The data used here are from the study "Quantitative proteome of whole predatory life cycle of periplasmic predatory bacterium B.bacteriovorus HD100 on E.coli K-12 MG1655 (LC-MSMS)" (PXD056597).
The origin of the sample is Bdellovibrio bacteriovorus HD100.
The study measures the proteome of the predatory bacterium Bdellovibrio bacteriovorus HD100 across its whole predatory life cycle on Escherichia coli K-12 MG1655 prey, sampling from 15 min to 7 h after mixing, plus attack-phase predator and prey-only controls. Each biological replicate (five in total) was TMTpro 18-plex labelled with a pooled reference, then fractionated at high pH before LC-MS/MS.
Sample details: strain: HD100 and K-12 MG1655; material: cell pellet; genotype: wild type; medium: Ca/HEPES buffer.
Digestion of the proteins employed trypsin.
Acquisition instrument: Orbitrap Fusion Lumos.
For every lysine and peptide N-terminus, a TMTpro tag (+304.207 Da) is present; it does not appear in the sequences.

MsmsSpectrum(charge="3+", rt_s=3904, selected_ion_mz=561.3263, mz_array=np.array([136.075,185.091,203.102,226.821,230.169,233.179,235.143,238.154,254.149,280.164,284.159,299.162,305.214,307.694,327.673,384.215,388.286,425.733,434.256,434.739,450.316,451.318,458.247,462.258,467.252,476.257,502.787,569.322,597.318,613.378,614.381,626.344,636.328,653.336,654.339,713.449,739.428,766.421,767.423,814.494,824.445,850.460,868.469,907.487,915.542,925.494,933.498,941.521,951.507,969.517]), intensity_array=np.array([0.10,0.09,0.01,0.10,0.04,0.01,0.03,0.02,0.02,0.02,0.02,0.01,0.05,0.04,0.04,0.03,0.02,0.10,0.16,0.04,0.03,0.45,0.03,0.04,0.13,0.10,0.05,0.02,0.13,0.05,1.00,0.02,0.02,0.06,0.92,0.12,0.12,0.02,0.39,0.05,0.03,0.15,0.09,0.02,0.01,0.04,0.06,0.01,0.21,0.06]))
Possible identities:
1) EYGLTTVYK	0.99
Modified residues: only the fixed ones; Monoisotopic mass: 1680.9584 Da; Bonds covered: 8 of 8; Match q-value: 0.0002; From protein: Histidinol-phosphate aminotransferase (hisC, P60998); Position in protein: 25-33; Order not shown by the fragments: none
Peak assignments: 136.075 Y immonium, 185.091 int TT-H2O, 203.102 int TT, 305.214 cleaved tag, 307.694 y2^2, 434.256 b1, 451.318 y1, 569.322 a2, 597.318 b2, 614.381 y2, 626.344 a3, 636.328 b3-H2O, 654.339 b3, 713.449 y3, 739.428 a4, 767.423 b4, 814.494 y4, 850.460 b5-H2O, 868.469 b5, 915.542 y5, 941.521 a6, 951.507 b6-H2O, 969.517 b6